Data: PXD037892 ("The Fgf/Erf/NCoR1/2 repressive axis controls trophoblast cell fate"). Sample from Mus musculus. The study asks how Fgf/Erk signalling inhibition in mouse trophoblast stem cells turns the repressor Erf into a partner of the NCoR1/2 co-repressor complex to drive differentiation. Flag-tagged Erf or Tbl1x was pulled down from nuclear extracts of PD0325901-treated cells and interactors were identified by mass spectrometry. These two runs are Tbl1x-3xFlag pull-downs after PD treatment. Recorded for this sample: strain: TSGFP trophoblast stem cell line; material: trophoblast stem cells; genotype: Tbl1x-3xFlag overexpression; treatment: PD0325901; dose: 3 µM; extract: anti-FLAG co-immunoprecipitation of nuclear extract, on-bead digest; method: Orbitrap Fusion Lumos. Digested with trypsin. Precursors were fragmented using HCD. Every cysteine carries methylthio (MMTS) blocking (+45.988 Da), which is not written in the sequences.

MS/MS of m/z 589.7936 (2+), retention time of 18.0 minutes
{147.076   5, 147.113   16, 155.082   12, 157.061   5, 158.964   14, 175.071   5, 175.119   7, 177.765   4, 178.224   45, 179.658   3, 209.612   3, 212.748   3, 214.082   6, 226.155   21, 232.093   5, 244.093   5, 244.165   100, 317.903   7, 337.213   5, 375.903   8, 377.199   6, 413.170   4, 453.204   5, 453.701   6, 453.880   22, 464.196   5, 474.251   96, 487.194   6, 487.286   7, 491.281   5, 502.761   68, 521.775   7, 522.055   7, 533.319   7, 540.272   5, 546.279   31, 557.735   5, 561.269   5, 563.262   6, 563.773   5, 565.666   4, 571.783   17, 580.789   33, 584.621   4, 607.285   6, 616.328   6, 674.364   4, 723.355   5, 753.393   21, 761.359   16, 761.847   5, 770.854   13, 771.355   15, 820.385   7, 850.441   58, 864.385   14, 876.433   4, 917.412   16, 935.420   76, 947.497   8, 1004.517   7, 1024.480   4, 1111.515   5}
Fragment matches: 147.113 = y(1)+ +K | 244.165 = y(2)+ +P | 487.286 = y(5)+ +TAA | 616.328 = y(6)+ +E | 753.393 = y(7)+ +H | 377.199 = y(7)++ | 850.441 = y(8)+ +P | 947.497 = y(9)+ +P | 474.251 = y(9)++ | 1004.517 = y(10)+ +G | 502.761 = y(10)++ | 546.279 = y(11)++ +S | 175.071 = b(2)+ +SS | 232.093 = b(3)+ +G | 563.262 = b(6)+ +PPH | 864.385 = b(9)+ +ETA | 935.420 = b(10)+ +A | 226.155 = y(2)-H2O+ | 157.061 = b(2)-H2O+ | 214.082 = b(3)-H2O+ | 917.412 = b(10)-H2O+ | 147.076 = a(2)+ | 580.789 = parent-H2O++ | 155.082 = internal GP | 607.285 = internal PHETAA
Potential peptides:
* SSGPPHETAAPK (0.99)
Molecular formula: C50H79N15O18 | Calculated mass: 1177.5728 Da | Precursor error: -0.1 ppm | Intensity explained: 68% | Cleavages seen: 10 of 11 | Species: Mus musculus | Peptide ends: one end was not made by the enzyme | Stretches of unproven order: T8-A9